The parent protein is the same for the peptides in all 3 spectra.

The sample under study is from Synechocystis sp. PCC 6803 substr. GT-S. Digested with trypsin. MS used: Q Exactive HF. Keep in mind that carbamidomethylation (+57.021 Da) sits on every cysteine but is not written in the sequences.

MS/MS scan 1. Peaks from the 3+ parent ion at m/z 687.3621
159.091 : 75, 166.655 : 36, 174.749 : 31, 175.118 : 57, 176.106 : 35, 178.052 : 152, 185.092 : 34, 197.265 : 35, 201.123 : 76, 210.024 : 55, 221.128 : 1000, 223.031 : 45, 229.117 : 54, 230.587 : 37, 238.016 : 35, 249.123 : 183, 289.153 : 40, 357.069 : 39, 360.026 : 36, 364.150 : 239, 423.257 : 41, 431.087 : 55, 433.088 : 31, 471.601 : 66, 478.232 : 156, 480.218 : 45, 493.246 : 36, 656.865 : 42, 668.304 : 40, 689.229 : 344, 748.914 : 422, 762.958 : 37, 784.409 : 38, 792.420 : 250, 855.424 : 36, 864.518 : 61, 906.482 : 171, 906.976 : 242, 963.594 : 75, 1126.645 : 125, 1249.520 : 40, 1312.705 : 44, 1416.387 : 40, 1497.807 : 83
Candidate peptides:
* TFDLSPSWYVEALKYIK - 0.99
Fragment assignments: y3 423.257 | y7 864.518 | y8 963.594 | y9 1126.645 | y10^2+ 656.865 | y12^2+ 748.914 | y13^2+ 792.420 | y15^2+ 906.482 | b2 249.123 | b3 364.150 | a2 221.128 | internal-SP 185.092 | internal-LS 201.123 | internal-DL 229.117 | W immonium 159.091 | y15^2+ isotope 906.976

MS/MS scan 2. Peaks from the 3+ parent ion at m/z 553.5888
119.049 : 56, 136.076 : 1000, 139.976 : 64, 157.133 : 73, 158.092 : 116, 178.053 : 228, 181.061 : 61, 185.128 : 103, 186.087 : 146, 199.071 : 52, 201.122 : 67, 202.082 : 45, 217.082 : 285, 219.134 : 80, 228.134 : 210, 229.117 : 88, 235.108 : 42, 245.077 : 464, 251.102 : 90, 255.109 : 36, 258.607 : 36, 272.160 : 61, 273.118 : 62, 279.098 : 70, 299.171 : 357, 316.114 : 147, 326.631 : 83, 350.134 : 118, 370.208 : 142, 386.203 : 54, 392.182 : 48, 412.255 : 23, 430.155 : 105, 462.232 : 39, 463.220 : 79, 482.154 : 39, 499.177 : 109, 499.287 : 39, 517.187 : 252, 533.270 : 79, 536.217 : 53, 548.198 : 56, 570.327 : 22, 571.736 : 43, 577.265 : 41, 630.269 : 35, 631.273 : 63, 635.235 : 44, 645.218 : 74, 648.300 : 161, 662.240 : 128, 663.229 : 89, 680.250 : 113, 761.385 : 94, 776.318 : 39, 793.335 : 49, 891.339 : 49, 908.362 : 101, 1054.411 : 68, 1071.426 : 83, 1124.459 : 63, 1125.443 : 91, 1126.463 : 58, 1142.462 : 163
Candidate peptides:
* DEANSYLDYAINALS - 0.99
Fragment assignments: y2 219.134 | b2 245.077 | b3 316.114 | b4 430.155 | b5 517.187 | b6 680.250 | b7 793.335 | b8 908.362 | b9 1071.426 | b10 1142.462 | y2-H2O 201.122 | y3-H2O 272.160 | y4-H2O 386.203 | y5-H2O 499.287 | y6-H2O 570.327 | b5-H2O 499.177 | b6-H2O 662.240 | b6-NH3 663.229 | b8-NH3 891.339 | b10-H2O 1124.459 | b10-NH3 1125.443 | a2 217.082 | internal-AI-CO 157.133 | internal-AN-CO 158.092 | internal-AI 185.128 | internal-AN 186.087 | internal-NS 202.082 | internal-IN 228.134 | internal-LD 229.117 | internal-YA 235.108 | internal-SY 251.102 | internal-ANS-H2O 255.109 | internal-ANS 273.118 | internal-DY 279.098 | internal-AIN 299.171 | internal-DYA 350.134 | internal-AINA 370.208 | internal-YLD 392.182 | internal-INAL 412.255 | internal-YAIN 462.232 | internal-LDYA 463.220 | Y immonium 136.076

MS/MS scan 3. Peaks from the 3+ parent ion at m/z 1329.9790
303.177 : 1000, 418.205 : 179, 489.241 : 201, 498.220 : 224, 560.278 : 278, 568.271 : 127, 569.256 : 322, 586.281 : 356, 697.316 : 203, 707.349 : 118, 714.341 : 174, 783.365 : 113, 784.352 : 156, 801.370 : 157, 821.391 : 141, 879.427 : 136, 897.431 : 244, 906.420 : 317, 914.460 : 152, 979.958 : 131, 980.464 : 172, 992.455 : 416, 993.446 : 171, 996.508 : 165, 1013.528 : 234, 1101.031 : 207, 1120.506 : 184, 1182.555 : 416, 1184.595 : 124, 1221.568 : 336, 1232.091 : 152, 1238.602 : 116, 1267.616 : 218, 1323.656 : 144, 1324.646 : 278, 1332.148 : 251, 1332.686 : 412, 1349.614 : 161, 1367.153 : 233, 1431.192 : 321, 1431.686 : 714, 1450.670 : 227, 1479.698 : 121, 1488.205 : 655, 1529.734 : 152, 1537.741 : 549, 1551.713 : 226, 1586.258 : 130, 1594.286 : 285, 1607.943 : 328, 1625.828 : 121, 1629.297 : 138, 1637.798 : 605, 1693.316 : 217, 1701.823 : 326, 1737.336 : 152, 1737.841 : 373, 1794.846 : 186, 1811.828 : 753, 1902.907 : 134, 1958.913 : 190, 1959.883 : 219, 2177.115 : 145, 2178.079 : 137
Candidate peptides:
* ALTDNAQSLVNGAAQAVYNKFPYTTQTQGNNFAADQR - 0.99
Fragment assignments: y2 303.177 | y3 418.205 | y4 489.241 | y5 560.278 | y6 707.349 | y7 821.391 | y9 992.455 | y10 1120.506 | y11 1221.568 | y12 1349.614 | y13 1450.670 | y14 1551.713 | y16 1811.828 | y16^2+ 906.420 | y17 1958.913 | y17^2+ 979.958 | y19^2+ 1101.031 | y20^2+ 1182.555 | y21^2+ 1232.091 | y22^2+ 1267.616 | y24^2+ 1367.153 | y26^2+ 1431.192 | y27^2+ 1488.205 | y28^2+ 1537.741 | y29^2+ 1594.286 | y30^2+ 1637.798 | y31^2+ 1701.823 | y32^2+ 1737.336 | b6 586.281 | b7 714.341 | b8 801.370 | b9 914.460 | b10 1013.528 | b12 1184.595 | b21 2177.115 | y27-NH3^2+ 1479.698 | y30-NH3^2+ 1629.297 | y31-NH3^2+ 1693.316 | b5-NH3 498.220 | b6-H2O 568.271 | b6-NH3 569.256 | b7-NH3 697.316 | b8-H2O 783.365 | b8-NH3 784.352 | b9-NH3 897.431 | b10-NH3 996.508 | b13-NH3 1238.602 | y17^2+ isotope 980.464 | y26^2+ isotope 1431.686 | y32^2+ isotope 1737.841

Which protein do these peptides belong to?
C-phycocyanin alpha subunit (cpcA, Q54715).

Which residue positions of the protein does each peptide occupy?
ALTDNAQSLVNGAAQAVYNKFPYTTQTQGNNFAADQR (43-79), TFDLSPSWYVEALKYIK (121-137), DEANSYLDYAINALS (148-162).

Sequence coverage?
69 of the 162 residues, or 43%.